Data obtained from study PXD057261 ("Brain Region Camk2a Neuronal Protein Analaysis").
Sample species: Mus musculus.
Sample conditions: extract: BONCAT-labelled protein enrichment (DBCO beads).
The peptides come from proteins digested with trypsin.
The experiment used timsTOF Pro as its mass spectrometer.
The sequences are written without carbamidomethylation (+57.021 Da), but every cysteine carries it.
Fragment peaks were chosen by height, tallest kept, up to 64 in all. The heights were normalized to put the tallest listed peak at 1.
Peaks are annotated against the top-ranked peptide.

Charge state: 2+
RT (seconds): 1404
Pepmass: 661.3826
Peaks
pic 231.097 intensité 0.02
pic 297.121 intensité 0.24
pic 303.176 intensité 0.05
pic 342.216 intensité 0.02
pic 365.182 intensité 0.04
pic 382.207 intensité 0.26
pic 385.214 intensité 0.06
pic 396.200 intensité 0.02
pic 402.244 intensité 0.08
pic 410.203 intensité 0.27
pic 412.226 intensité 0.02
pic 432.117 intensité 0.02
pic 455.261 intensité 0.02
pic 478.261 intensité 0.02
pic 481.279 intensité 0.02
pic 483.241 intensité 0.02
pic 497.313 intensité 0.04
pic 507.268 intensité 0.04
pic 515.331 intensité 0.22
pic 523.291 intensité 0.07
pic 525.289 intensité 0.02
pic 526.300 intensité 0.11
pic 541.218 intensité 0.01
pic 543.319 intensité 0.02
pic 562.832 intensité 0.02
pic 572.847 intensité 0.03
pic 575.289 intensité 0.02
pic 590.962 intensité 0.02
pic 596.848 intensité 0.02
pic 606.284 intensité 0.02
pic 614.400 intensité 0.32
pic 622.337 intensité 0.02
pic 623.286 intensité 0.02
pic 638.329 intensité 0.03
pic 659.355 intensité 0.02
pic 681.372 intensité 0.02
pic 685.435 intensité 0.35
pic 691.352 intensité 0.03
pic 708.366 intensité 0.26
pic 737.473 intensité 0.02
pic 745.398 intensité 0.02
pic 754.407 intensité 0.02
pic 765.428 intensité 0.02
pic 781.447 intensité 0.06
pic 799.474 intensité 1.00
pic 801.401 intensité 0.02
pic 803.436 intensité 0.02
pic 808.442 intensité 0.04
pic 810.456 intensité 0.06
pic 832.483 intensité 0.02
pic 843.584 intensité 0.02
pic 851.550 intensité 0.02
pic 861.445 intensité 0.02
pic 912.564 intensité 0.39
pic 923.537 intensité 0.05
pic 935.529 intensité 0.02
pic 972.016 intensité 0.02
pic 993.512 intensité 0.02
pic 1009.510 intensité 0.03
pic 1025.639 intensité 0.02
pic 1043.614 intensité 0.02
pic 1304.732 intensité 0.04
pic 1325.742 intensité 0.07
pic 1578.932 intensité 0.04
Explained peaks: y7 799.47 | y8 912.56 | y6 685.44 | y5 614.40 | b4 410.20 | a4 382.21 | b7 708.37 | b3 297.12 | y4 515.33 | y3 402.24 | b5 523.29 | y3-NH3 385.21 | y2 303.18 | b7-NH3 691.35 | y9 1025.64 | NLLN internal 455.26
Best hit: [Glu->pyro-Glu]-EANLLNAVIVQR (favoured)
Observed mass: 1320.751 Da